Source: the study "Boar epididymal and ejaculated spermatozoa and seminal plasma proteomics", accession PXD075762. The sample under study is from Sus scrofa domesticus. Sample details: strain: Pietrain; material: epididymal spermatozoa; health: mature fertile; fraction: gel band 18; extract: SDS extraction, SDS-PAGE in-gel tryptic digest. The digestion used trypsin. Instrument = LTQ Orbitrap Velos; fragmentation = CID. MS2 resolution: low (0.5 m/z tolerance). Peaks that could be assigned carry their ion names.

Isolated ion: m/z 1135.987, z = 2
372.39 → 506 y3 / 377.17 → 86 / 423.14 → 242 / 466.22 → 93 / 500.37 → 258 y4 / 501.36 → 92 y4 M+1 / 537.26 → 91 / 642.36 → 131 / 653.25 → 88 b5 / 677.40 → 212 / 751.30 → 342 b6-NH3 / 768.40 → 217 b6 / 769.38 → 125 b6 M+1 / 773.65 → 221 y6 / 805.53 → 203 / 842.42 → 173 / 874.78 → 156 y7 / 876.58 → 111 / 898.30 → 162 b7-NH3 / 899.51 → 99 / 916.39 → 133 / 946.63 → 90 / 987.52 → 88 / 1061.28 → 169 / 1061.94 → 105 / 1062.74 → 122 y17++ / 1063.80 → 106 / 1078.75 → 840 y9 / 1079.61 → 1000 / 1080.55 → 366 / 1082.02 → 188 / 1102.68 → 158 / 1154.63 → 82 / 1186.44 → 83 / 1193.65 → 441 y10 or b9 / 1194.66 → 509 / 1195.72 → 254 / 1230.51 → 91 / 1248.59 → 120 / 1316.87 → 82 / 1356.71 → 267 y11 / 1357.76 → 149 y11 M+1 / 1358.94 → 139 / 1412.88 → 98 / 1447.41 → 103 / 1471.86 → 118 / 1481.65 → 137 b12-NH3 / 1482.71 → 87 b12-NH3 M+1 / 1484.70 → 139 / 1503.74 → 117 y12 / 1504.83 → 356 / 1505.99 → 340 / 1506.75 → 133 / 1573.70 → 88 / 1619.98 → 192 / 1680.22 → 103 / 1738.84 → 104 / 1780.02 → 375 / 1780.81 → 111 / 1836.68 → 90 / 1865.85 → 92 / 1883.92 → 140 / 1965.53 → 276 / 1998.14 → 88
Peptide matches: {"FC[Carbamidomethyl]NAC[Carbamidomethyl]DFYDGFTC[Carbamidomethyl]LKPQK": "confident, 99%"}
Molecular formula: C100H143N25O30S3
Calculated monoisotopic mass: 2269.9595 Da
Matched intensity: 35%
Bond coverage: 9 of 17
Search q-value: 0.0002
Neutral mass: 2269.959 Da